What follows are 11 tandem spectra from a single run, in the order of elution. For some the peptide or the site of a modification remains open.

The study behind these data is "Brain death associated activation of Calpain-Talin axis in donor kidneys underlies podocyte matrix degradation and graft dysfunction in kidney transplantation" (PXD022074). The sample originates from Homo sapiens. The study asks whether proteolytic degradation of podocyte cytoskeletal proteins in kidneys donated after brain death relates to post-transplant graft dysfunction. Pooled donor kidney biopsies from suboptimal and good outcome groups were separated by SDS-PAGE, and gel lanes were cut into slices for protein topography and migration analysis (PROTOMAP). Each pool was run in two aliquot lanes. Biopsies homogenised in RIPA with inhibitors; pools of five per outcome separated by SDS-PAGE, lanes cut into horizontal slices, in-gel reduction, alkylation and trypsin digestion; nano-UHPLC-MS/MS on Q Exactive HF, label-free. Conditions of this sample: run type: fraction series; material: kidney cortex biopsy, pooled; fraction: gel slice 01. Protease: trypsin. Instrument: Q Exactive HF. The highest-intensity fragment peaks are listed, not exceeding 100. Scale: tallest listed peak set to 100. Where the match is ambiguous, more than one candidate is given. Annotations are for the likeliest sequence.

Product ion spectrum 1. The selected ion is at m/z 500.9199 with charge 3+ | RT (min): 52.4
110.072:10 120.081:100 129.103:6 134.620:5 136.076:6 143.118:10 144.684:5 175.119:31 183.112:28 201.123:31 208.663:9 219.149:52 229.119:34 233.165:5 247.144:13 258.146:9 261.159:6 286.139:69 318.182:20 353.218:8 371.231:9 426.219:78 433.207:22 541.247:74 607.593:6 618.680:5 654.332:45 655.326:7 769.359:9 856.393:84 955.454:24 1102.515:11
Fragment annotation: 110.072 Imm-H | 120.081 Imm-F | 175.119 y1 | 201.123 a2 | 219.149 internal FV-28 | 229.119 b2 | 233.165 internal LF-28 | 247.144 internal FV | 258.146 a3 | 261.159 internal LF | 286.139 b3 | 318.182 internal GLF | 426.219 y4 | 433.207 internal DGLF | 541.247 y5 | 654.332 y6 | 769.359 y7 | 856.393 y8 | 955.454 y9 | 1102.515 y10
Peptide call: LDGLFVSDLN(+0.98)GGHR (confidence 0.99)
Molecular formula: C65H101N19O22
Protein: Low-density lipoprotein receptor-related protein 2 (LRP2, P98164)
Organism: Homo sapiens
Precursor neutral mass: 1499.738 Da

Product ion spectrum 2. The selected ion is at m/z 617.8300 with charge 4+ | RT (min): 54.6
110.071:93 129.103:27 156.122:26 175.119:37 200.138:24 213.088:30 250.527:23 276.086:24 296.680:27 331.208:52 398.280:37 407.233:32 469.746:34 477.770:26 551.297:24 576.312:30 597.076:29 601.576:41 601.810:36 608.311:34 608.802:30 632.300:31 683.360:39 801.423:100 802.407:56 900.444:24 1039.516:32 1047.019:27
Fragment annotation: 110.071 Imm-H | 175.119 y1 | 213.088 internal PD | 296.680 b5-18(2+) | 331.208 y3 | 398.280 b3 | 469.746 y9(2+) | 477.770 b9(2+) | 551.297 b10(2+) | 608.311 b11(2+) | 683.360 y13(2+) | 801.423 y8 | 900.444 y17(2+) | 1039.516 y10
Peptide call: RIKPDGSSLM(+15.99)NIVTHGIGENGVR picked at isotope +2 (confidence 0.65) / RIKPDGSSLM(+15.99)NIVTHGIGEN(+0.98)GVR picked at isotope +1 (confidence 0.20) / other (confidence 0.15)
Deamidation and a 13C precursor both add about 1 Da.
Protein: Low-density lipoprotein receptor-related protein 2 (LRP2, P98164)
Organism: Homo sapiens
Precursor neutral mass: 2467.291 Da (M+2 peak)

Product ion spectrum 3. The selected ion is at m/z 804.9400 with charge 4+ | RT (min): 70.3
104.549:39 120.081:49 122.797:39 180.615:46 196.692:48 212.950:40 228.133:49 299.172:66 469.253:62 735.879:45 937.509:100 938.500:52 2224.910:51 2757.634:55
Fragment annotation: 228.133 b2 | 299.172 b3 | 469.253 y8(2+) | 937.509 y8
Peptide call: VQAVQLC(+57.02)QSALRIPEDVVASLPLC(+57.02)HAALR picked at isotope +2 (confidence 0.55) / other (confidence 0.45)
Precursor neutral mass: 3215.731 Da (M+2 peak)

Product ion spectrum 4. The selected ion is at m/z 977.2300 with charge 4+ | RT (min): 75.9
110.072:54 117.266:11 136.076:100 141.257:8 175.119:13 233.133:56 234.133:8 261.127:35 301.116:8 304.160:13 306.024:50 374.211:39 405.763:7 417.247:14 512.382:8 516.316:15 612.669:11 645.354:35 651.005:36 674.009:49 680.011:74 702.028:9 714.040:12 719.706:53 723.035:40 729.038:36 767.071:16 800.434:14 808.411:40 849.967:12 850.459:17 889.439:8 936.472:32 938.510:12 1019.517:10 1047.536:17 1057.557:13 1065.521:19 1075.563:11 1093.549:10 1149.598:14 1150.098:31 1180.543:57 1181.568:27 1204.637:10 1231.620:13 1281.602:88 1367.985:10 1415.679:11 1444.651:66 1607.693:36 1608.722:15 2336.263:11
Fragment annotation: 110.072 Imm-H | 136.076 Imm-Y | 175.119 y1 | 233.133 a2 | 261.127 b2 | 304.160 y2 | 374.211 b3 | 417.247 y3 | 516.316 y4 | 612.669 b16(3+) | 645.354 y5 | 651.005 b17(3+) | 680.011 b18(3+) | 729.038 b19(3+) | 800.434 b14(2+) | 808.411 y6 | 849.967 b15(2+) | 936.472 y7 | 938.510 b8 | 1019.517 b18(2+) | 1057.557 b9-18 | 1065.521 y8 | 1075.563 b9 | 1149.598 b20(2+) | 1150.098 b20(2+) iso1 | 1180.543 y9 | 1281.602 y10 | 1415.679 y23(2+) | 1444.651 y11 | 1607.693 y12
Peptide call: M(+15.99)ILVHQLSHPWGIAVHDSFLYYTDEQYEVIER picked at isotope +1 (confidence 0.98)
Molecular formula: C180H262N44O52S
Protein: Low-density lipoprotein receptor-related protein 2 (LRP2, P98164)
Organism: Homo sapiens
Precursor neutral mass: 3904.891 Da (M+1 peak)

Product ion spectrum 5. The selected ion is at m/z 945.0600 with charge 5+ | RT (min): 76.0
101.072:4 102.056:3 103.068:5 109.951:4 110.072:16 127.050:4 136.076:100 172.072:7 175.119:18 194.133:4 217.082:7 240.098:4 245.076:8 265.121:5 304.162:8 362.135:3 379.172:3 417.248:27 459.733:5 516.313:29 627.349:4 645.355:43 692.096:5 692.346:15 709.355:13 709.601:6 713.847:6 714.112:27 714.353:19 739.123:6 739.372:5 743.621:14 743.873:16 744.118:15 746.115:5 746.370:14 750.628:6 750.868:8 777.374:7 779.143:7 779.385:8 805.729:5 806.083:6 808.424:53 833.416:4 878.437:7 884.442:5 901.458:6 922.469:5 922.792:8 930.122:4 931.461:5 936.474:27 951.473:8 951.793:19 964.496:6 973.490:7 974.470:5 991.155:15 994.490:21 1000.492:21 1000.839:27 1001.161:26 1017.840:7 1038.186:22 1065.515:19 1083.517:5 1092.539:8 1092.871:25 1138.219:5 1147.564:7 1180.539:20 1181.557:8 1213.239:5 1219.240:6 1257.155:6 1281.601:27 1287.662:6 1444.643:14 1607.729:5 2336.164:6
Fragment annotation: 101.072 Imm-Q | 102.056 Imm-E | 110.072 Imm-H | 136.076 Imm-Y | 172.072 b2 | 175.119 y1 | 217.082 internal TD | 245.076 internal DE | 265.121 internal YT | 304.162 y2 | 417.248 y3 | 459.733 y7-18(2+) | 516.313 y4 | 627.349 y5-18 | 645.355 y5 | 808.424 y6 | 833.416 b15(2+) | 922.469 b25(3+) | 936.474 y7 | 951.473 b26(3+) | 1000.492 b27(3+) | 1038.186 b28(3+) | 1065.515 y8 | 1092.539 b29(3+) | 1092.871 b29(3+) iso1 | 1180.539 y9 | 1257.155 b23(2+) | 1281.601 y10 | 1444.643 y11 | 1607.729 y12
Peptide call: GNVDGTDRM(+15.99)ILVHQLSHPWGIAVHDSFLYYTDEQYEVIER picked at isotope +2 (confidence 0.55) / GNVDGTDRM(+15.99)ILVHQ(+0.98)LSHPWGIAVHDSFLYYTDEQYEVIER picked at isotope +1 (confidence 0.25) / GN(+0.98)VDGTDRM(+15.99)ILVHQLSHPWGIAVHDSFLYYTDEQYEVIER picked at isotope +1 (confidence 0.10) / other (confidence 0.10)
Deamidation and a 13C precursor both add about 1 Da.
Protein: Low-density lipoprotein receptor-related protein 2 (LRP2, P98164)
Organism: Homo sapiens
Precursor neutral mass: 4720.264 Da (M+2 peak)

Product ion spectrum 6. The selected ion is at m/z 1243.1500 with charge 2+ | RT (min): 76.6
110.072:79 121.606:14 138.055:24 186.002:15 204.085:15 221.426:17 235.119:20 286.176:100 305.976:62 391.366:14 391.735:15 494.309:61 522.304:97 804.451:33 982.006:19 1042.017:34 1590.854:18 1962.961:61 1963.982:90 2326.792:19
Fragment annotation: 110.072 Imm-H | 235.119 internal HP | 286.176 b3 | 494.309 a5 | 522.304 b5 | 804.451 y6 | 982.006 y16(2+) | 1042.017 y17-17(2+)
Peptide call: SVVVHPFAGYLFFTDWFRPAK picked at isotope +1 (confidence 0.60) / other (confidence 0.40)
Precursor neutral mass: 2484.285 Da (M+1 peak)

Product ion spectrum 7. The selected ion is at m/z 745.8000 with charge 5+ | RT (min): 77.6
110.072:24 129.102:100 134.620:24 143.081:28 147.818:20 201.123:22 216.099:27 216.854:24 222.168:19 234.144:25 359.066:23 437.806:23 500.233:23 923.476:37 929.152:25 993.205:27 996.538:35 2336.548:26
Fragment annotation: 110.072 Imm-H | 129.102 y1-18 | 143.081 b2 | 234.144 y2 | 500.233 b5 | 923.476 b9-18 | 996.538 y18(2+)
Peptide call: AAEDLLSQIQENYQKPLEELEVLKEAASHVLSK picked at isotope +2 (confidence 0.50) / other (confidence 0.50)
Precursor neutral mass: 3723.964 Da (M+2 peak)

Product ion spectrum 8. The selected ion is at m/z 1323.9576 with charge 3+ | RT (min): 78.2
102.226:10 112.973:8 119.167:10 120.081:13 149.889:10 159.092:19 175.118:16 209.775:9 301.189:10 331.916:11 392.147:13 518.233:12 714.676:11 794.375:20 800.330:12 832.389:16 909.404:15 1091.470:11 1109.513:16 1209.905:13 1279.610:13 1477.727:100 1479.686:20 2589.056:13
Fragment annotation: 120.081 Imm-F | 159.092 Imm-W | 175.118 y1 | 518.233 y4 | 794.375 y6 | 909.404 y7 | 1109.513 y9 | 1279.610 y11 | 1477.727 y13
Peptide call: IESAWM(+15.99)N(+0.98)GEDRNILVFEDLGWPTGLSIDYLNNDR (confidence 0.40) / IESAWM(+15.99)NGEDRN(+0.98)ILVFEDLGWPTGLSIDYLNNDR (confidence 0.10) / IESAWM(+15.99)NGEDRNILVFEDLGWPTGLSIDYLNNDR picked at isotope +1 (confidence 0.05) / other (confidence 0.45)
Deamidation and a 13C precursor both add about 1 Da.
Precursor neutral mass: 3968.851 Da

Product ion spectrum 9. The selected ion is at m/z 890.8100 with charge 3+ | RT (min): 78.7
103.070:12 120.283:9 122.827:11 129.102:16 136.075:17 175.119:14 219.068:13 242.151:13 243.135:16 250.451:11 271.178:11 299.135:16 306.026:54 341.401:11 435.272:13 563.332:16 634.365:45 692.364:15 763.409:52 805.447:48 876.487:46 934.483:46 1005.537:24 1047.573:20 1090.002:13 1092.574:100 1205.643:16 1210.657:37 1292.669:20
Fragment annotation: 136.075 Imm-Y | 175.119 y1 | 243.135 internal IE | 271.178 y2-17 | 435.272 y3 | 563.332 y4 | 634.365 y5 | 692.364 b6 | 763.409 y6 | 805.447 b7 | 876.487 y7 | 934.483 b8 | 1005.537 y8 | 1047.573 b9 | 1092.574 y9 | 1205.643 y10 | 1292.669 y11
Peptide call: KEYASLIELTTQSLSELEAQFLR picked at isotope +1 (confidence 0.98)
Molecular formula: C119H193N29O40
Protein: Nesprin-1 (SYNE1, Q8NF91)
Organism: Homo sapiens
Precursor neutral mass: 2669.408 Da (M+1 peak)

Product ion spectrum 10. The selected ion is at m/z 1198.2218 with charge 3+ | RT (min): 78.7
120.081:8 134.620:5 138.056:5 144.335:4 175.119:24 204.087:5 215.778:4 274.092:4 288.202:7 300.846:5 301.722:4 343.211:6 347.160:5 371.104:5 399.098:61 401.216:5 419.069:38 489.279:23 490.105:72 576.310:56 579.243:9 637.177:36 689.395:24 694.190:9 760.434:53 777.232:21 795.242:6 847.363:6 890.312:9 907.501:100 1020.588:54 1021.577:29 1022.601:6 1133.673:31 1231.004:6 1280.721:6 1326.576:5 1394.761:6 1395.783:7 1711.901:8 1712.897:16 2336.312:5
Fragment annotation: 120.081 Imm-F | 175.119 y1 | 288.202 y2 | 419.069 b3 | 489.279 y4 | 490.105 b4 | 576.310 y5 | 637.177 b5 | 689.395 y6 | 694.190 b6 | 760.434 y7 | 777.232 b7-18 | 795.242 b7 | 890.312 b8-18 | 907.501 y8 | 1020.588 y9 | 1133.673 y10 | 1280.721 y11 | 1394.761 y12 | 1711.901 y15
Peptide call: C(+39.99)DC(+57.02)AFGTLQSDGKNC(+57.02)AISTENFLIFALSNSLR (confidence 0.75) / other (confidence 0.25)
Precursor neutral mass: 3591.644 Da

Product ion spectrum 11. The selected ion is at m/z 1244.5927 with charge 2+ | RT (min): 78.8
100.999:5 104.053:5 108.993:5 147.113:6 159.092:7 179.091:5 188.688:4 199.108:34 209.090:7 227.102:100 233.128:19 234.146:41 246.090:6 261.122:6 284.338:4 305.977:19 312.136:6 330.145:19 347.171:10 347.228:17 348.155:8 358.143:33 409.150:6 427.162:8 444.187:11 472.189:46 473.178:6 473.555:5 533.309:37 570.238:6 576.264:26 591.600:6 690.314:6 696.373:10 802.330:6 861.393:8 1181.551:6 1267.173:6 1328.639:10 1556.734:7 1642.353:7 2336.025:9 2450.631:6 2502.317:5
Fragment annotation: 104.053 Imm-M | 147.113 y1 | 159.092 Imm-W | 199.108 a2 | 209.090 b2-18 | 227.102 b2 | 233.128 internal PY-28 | 234.146 y2 | 246.090 internal MN | 261.122 internal PY | 330.145 a3 | 347.228 y3 | 348.155 internal PYS | 358.143 b3 | 472.189 b4 | 533.309 y4 | 576.264 internal PYSLD | 696.373 y5
Peptide call: (+26.02)-EAMNPYSLDIFEDQLYWISK (confidence 0.90)
Protein: Low-density lipoprotein receptor-related protein 2 (LRP2, P98164)
Organism: Homo sapiens
Precursor neutral mass: 2487.171 Da